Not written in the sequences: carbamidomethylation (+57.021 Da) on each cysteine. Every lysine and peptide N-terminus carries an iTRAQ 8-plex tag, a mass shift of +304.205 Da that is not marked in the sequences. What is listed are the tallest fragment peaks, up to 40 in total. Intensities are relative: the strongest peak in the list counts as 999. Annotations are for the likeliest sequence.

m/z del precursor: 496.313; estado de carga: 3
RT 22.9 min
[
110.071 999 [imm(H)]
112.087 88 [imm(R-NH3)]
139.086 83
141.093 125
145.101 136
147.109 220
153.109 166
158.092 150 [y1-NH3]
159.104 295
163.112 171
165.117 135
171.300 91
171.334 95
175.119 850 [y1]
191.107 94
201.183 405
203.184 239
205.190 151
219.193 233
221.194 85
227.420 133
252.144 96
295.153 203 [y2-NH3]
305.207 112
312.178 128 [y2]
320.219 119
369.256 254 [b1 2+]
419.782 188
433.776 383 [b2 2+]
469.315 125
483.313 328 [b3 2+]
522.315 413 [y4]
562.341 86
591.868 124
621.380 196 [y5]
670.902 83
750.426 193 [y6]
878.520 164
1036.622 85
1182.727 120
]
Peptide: KEVPIHR (98%)
Elemental formula: C53[13C]14H115N19[15N]2O16
Calculated monoisotopic mass: 1485.9241 Da
Explained intensity: 50%
Cleavages seen: 5 of 6
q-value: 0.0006

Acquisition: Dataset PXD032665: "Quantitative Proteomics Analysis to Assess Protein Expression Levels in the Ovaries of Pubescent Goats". Taxon: Capra hircus. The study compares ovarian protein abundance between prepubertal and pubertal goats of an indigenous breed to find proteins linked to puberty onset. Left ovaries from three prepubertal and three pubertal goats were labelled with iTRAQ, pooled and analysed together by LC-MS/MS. Sample conditions: strain: Anhui white goat; material: ovary; itraq mix: prepubertal and pubertal ovaries. For digestion, trypsin was used. Run on Q Exactive HF.